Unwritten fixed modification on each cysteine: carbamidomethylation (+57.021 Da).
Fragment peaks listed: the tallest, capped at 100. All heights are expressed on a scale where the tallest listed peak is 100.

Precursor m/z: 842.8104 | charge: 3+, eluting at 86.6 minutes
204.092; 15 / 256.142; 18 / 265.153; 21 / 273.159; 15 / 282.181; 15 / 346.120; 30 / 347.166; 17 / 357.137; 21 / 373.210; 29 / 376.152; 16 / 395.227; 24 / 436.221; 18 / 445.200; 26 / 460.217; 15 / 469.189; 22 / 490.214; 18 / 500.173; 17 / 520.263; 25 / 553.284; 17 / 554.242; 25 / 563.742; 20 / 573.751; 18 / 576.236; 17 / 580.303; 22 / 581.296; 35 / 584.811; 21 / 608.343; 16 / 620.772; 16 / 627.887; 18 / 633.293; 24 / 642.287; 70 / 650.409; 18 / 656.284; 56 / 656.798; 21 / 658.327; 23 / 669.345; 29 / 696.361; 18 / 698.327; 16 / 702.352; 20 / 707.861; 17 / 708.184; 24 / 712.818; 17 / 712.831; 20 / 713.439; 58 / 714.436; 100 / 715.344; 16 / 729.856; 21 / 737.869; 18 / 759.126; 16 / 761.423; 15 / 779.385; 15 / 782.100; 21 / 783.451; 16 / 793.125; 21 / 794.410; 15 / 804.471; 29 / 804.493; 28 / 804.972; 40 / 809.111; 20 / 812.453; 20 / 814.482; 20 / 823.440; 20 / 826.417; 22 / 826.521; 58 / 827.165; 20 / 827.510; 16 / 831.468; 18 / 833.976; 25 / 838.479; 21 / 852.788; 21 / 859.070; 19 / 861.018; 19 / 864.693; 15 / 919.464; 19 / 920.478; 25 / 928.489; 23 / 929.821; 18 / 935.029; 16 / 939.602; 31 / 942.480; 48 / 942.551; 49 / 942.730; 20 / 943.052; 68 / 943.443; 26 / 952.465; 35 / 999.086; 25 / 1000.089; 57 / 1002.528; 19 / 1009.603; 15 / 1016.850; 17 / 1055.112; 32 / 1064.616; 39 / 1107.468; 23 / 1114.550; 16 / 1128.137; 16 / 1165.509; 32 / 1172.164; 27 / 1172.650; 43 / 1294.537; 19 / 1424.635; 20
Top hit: LASEEIYINQLEALLLPMKPLK (more likely than not)
Precursor neutral mass: 2525.409 Da
Assignments: {"y6": 713.439, "y14 2+": 804.471, "y14 2+ M+1": 804.972, "y7": 826.521, "y15 2+": 861.018, "b8": 919.464, "y8": 939.602, "y16 2+": 942.551, "y16 2+ M+1": 943.052, "y17 2+": 999.086, "y18-NH3 2+": 1055.112, "y19 2+": 1128.137}

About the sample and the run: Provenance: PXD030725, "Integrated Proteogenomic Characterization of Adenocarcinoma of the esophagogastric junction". The biological material was derived from Homo sapiens. Conditions of this sample: material: esophagogastric junction tissue. Proteins were proteolysed with trypsin. The data come from autoflex.